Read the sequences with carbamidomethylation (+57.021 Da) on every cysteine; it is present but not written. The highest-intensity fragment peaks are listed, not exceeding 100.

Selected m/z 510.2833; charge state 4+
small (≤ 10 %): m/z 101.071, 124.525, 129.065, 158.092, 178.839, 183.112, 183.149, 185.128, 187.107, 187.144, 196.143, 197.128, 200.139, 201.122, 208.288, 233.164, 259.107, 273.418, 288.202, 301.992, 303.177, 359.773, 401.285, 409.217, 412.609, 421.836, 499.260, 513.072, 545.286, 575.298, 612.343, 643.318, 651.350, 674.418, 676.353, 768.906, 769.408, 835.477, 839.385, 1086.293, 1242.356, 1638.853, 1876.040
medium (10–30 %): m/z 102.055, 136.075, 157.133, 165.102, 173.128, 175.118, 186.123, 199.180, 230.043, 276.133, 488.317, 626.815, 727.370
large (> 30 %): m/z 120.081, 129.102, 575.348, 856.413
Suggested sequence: FQILGKVYSVLSDREQR, 0.90
Mods: none | Formula: C91H148N26O27 | Calculated monoisotopic mass: 2037.1007 Da | Precursor error: +1.7 ppm | Intensity explained: 35% | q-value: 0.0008 | Order not shown by the fragments: F1-Q2, G5-K6, S9-E15
What each peak is: 120.081: Imm-F; 276.133: b2; 175.118: y1; 102.055: Imm-E; 626.815: y10++; 136.075: Imm-Y; 259.107: b2-NH3; 101.071: Imm-Q; 769.408: y13++ isotope; 303.177: y2; 768.906: y13++; 545.286: y9++; 676.353: y11++; 158.092: y1-NH3
Likely interfering peptide: NLRDIDEVSSLLR [z=3] - 288.202: y2; 401.285: y3; 488.317: y4; 499.260: b4; 575.348: y5; 612.343: b5; 674.418: y6; 727.370: b6; 856.413: b7

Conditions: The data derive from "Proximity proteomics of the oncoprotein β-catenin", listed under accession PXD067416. Species of origin: Homo sapiens. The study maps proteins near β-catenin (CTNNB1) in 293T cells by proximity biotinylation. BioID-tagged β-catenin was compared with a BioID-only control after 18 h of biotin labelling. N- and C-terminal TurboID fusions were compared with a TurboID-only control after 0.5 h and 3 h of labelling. Recorded for this sample: strain: HEK293T; material: cells, streptavidin pull-down of biotinylated proteins; treatment: biotin; dose: 500 µM biotin; time: 3 h biotin labelling; medium: DMEM with 10% fetal bovine serum. The digest was prepared with trypsin. Acquisition: HCD on LTQ Orbitrap Velos.